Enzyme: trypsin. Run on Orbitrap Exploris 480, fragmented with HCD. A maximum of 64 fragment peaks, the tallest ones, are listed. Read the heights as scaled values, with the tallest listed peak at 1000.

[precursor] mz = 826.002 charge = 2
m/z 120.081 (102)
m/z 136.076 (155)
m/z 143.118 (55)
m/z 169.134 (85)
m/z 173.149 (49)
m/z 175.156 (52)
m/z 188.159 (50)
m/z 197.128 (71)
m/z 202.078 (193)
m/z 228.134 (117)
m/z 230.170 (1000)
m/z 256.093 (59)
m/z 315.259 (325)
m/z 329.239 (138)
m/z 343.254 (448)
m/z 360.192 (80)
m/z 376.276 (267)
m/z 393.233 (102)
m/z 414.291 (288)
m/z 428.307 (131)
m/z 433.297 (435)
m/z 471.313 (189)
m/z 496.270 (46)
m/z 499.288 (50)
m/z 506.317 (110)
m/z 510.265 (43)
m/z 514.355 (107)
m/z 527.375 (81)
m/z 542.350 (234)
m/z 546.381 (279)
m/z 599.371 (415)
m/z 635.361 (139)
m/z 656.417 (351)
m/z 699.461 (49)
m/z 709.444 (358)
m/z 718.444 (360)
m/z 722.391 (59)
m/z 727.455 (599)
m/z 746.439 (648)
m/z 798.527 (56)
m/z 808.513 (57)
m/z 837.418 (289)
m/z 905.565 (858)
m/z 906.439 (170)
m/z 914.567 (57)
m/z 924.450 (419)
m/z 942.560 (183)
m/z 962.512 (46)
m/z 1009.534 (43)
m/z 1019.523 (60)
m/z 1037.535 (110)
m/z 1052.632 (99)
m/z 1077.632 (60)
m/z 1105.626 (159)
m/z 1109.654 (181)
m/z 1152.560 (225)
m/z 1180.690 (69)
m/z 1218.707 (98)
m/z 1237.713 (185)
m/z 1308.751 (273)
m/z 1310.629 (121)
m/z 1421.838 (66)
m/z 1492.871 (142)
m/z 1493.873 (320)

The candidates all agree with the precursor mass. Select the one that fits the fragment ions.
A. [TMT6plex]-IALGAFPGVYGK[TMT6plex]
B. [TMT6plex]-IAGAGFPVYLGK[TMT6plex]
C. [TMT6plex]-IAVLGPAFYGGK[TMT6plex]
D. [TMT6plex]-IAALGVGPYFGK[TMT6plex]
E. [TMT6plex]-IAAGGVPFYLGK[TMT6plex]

Choice B ([TMT6plex]-IAGAGFPVYLGK[TMT6plex]). b and y ions matched: 8 for A, 20 for B, 7 for C, 7 for D and 15 for E.

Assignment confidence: firm
Peak annotations: immonium F (120.081); immonium Y (136.076); internal PV-CO (169.134); internal PV (197.128); intact tag (230.170); a1 (315.259); b1 (343.254); internal PVY (360.192); y1 (376.276); b2 (414.291); y2 (433.297); b3 (471.313); a4 (514.355); b4 (542.350); y3 (546.381); b5 (599.371); y4 (709.444); a6 (718.444); b6 (746.439); y5 (808.513); y6 (905.565); a8 (914.567); b8 (942.560); y7 (1052.632); a9 (1077.632); b9 (1105.626); y8 (1109.654); y9 (1180.690); b10 (1218.707); y10 (1237.713); y11 (1308.751)